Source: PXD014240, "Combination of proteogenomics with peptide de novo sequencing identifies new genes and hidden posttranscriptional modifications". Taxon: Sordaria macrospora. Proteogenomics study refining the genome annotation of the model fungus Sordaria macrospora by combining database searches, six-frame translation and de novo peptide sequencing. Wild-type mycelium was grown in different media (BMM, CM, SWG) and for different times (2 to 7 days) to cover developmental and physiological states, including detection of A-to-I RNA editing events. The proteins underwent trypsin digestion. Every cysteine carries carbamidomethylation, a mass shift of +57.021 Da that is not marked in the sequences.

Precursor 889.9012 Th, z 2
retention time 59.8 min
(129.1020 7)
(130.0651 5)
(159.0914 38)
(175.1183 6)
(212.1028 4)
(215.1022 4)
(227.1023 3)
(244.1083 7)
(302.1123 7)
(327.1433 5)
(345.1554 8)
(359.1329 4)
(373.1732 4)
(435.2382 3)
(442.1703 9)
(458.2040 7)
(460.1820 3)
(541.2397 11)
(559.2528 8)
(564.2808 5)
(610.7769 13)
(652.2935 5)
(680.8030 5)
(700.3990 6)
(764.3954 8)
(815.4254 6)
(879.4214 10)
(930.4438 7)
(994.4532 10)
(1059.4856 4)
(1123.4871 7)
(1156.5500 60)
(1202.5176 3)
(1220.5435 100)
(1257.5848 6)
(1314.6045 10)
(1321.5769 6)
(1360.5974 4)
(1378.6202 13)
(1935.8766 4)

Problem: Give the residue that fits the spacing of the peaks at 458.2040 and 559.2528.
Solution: Between the peaks lies a gap of 101.0488, matching threonine (T), for which the residue mass is 101.0477.

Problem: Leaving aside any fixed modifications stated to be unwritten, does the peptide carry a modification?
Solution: Yes; oxidation on M13.

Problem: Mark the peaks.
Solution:
175.1183  y(1)+
435.2382  y(3)+
564.2808  y(4)+
764.3954  y(6)+
879.4214  y(7)+
994.4532  y(8)+
1123.4871  y(9)+
1220.5435  y(10)+
610.7769  y(10)++
1321.5769  y(11)+
1378.6202  y(12)+
215.1022  b(2)+
458.2040  b(4)+
559.2528  b(5)+
700.3990  y(6)-CH4SO+
815.4254  y(7)-CH4SO+
1156.5500  y(10)-CH4SO+
1202.5176  y(10)-H2O+
652.2935  y(11)-H2O++
1360.5974  y(12)-H2O+
680.8030  y(12)-H2O++
541.2397  b(5)-H2O+
227.1023  internal PE
244.1083  internal WG
302.1123  internal DW
327.1433  internal WGT-H2O
345.1554  internal WGT
359.1329  internal DWG
460.1820  internal DWGT
159.0914  immonium W

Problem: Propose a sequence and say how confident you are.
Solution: {"VDWGTPEDDSIEM(ox)LR": "very strong, 99%"}

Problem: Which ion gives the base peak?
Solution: Identity of m/z 1220.5435: y(10)+ - the last 10 residues (PEDDSIEMLR), charge 1+.

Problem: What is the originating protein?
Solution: Uncharacterized protein (SMACR_06974, A0A8S8ZHZ6), residues 114 to 128.

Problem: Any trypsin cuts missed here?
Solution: There are none.